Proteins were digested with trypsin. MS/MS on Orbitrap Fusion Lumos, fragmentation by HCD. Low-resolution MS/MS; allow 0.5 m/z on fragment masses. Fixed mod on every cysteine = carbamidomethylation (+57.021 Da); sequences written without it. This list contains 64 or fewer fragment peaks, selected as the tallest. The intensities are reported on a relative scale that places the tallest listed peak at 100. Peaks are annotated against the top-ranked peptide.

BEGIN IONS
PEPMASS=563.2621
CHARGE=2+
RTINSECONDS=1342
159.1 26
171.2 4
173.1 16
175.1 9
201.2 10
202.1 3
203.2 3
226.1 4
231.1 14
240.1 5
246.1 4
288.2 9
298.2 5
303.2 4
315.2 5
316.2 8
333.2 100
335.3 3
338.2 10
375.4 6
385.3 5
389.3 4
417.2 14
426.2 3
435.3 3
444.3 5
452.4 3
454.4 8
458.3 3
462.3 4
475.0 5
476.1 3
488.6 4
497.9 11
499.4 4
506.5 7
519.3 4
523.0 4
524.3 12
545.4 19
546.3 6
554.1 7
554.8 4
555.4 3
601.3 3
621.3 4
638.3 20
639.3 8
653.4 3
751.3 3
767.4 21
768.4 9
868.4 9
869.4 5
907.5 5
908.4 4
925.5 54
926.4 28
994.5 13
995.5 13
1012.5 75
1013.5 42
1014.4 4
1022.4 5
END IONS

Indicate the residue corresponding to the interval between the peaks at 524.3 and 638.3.
Gap: 114.0 | Match: asparagine (N) | Residue mass: 114.0

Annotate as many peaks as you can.
175.1: y1 +R, 338.2: y2 +Y, 524.3: y4 +GE, 638.3: y5 +N, 767.4: y6 +E, 868.4: y7 +T, 925.5: y8 +G, 1012.5: y9 +S, 201.2: b2 +IS, 621.3: y5-NH3, 907.5: y8-H2O, 994.5: y9-H2O, 497.9: y9-H2O++, 240.1: b3-H2O, 173.1: a2, 639.3: y5 isotope, 768.4: y6 isotope, 869.4: y7 isotope, 926.4: y8 isotope, 1013.5: y9 isotope

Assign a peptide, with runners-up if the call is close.
#1 ISGTENGEYR, 0.99